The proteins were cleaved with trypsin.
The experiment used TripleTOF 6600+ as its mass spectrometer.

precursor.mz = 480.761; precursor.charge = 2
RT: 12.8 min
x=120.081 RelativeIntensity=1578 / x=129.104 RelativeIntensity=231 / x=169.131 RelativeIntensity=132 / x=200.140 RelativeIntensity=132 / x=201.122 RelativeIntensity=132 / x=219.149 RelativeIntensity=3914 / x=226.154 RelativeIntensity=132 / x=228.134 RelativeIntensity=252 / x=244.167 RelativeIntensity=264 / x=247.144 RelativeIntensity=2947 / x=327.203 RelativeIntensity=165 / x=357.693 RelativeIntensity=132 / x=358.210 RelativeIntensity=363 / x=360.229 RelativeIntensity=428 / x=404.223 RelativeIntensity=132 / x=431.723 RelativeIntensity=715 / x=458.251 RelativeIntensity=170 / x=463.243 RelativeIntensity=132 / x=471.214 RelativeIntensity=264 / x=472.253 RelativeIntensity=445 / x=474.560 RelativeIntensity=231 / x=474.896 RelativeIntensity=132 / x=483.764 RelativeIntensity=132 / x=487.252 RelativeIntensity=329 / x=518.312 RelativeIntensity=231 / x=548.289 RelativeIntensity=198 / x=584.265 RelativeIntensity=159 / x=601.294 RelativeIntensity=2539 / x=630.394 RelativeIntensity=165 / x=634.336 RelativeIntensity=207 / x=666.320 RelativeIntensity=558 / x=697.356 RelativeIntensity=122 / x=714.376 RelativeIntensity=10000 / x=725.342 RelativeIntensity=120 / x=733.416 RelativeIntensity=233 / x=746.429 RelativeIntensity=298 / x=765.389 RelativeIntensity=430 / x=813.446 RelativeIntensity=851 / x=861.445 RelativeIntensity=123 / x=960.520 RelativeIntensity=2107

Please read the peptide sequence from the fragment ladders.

The neutral mass is 959.507 Da for the 2+ precursor at m/z 480.761.

Reading the y ions from the C-terminus, with water plus a proton (19.018) as the start:
y2 244.167: +225.149 = a gap that could be K + P
y3 358.210: +114.043 = N
y4 487.252: +129.042 = E
y5 601.294: +114.042 = N
y6 714.376: +113.082 = L/I
y7 813.446: +99.070 = V
Final y -> MH+: 147.07 = F

For the b series, read from the N-terminus and start from a proton (1.007):
b2 247.144: +246.137 = a gap that could be F + V
b3 360.229: +113.085 = L/I

From these steps alone: FVLNEN[225.149 Da]. L = Leu or Ile.

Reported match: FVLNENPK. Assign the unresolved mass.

225.149 = PK (calculated 225.148)
Its calculated mass is 959.508 Da, and the precursor gives 959.507.

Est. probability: 99%
Fragment assignments:
m/z 120.081: immonium F
m/z 200.140: int LN-CO
m/z 219.149: a2
m/z 226.154: y2-H2O
m/z 228.134: int LN
m/z 244.167: y2
m/z 247.144: b2
m/z 327.203: int VLN
m/z 357.693: y6²⁺
m/z 358.210: y3
m/z 360.229: b3
m/z 472.253: parent-NH3²⁺
m/z 487.252: y4
m/z 584.265: y5-NH3
m/z 601.294: y5
m/z 697.356: y6-NH3
m/z 714.376: y6
m/z 813.446: y7
m/z 960.520: parent